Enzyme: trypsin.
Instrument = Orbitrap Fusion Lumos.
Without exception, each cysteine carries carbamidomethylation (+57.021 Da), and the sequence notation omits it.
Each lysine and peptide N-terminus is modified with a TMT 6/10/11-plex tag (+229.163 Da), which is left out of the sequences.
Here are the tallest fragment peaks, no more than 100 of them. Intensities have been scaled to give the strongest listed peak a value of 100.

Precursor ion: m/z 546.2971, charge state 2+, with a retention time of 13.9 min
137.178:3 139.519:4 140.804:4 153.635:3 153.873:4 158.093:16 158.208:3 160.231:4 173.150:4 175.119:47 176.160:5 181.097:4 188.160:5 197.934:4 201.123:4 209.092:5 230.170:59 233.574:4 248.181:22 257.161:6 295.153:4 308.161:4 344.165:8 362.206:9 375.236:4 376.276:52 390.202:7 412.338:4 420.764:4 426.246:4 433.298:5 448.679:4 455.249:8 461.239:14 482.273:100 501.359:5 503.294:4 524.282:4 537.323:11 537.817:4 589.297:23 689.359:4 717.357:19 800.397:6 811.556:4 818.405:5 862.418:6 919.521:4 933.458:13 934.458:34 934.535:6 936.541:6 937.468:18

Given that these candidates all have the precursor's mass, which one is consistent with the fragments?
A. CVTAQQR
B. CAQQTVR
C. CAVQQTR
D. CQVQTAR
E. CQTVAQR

Final answer: B, CAQQTVR. b and y ions matched in the spectrum: 2 for A, 8 for B, 3 for C, 2 for D and 2 for E.

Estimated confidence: 99%
What each peak is:
158.093 y1-NH3
175.119 y1
230.170 intact tag
257.161 y2-NH3
362.206 a1
375.236 y3
390.202 b1
461.239 b2
503.294 y4
589.297 b3
689.359 a4
717.357 b4
800.397 b5-H2O
818.405 b5